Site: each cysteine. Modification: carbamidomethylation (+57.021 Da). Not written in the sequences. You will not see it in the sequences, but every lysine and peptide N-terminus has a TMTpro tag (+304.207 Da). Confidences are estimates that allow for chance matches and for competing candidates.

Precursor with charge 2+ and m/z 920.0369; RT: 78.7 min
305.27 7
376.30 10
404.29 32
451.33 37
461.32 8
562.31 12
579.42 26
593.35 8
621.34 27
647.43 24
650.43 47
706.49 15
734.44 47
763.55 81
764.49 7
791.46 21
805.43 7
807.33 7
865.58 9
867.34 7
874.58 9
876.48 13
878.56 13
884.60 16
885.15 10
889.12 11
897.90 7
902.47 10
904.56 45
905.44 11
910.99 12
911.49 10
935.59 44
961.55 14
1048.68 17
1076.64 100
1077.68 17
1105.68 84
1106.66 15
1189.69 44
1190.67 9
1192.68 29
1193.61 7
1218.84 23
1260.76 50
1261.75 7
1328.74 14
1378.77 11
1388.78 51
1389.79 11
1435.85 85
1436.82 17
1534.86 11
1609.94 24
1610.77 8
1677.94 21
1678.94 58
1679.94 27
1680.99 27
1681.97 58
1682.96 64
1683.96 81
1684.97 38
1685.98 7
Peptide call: VGCIGLGDIAQK 0.99
Modified residues: only the fixed ones | Elemental formula: C68[13C]14H141N17[15N]4O23S | Calculated monoisotopic mass: 1838.0581 Da | Precursor mass error: +0.6 ppm | Intensity explained: 63% | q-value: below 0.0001 | Stretches of unproven order: none
Peaks accounted for: 376.30 = a1, 404.29 = b1, 451.33 = y1, 461.32 = b2, 562.31 = y2-NH3, 579.42 = y2, 593.35 = a3, 621.34 = b3, 650.43 = y3, 706.49 = a4, 734.44 = b4, 763.55 = y4, 764.49 = y4 isotope, 791.46 = b5, 878.56 = y5, 904.56 = b6, 905.44 = b6 isotope, 910.99 = prec-H2O^2+, 935.59 = y6, 961.55 = b7, 1048.68 = y7, 1076.64 = b8, 1077.68 = b8 isotope, 1105.68 = y8, 1106.66 = y8 isotope, 1189.69 = b9, 1190.67 = b9 isotope, 1218.84 = y9, 1260.76 = b10, 1261.75 = b10 isotope, 1378.77 = y10, 1388.78 = b11, 1389.79 = b11 isotope, 1435.85 = y11, 1436.82 = y11 isotope

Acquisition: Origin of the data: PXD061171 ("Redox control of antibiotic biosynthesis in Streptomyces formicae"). The sample material stems from Streptomyces formicae. Recorded for this sample: material: whole-cell biomass; medium: SFM agar; time: 5 days growth. Proteolysis: trypsin. Spectra were recorded on Orbitrap Eclipse using CID fragmentation. Fragment m/z values are accurate only to about 0.5.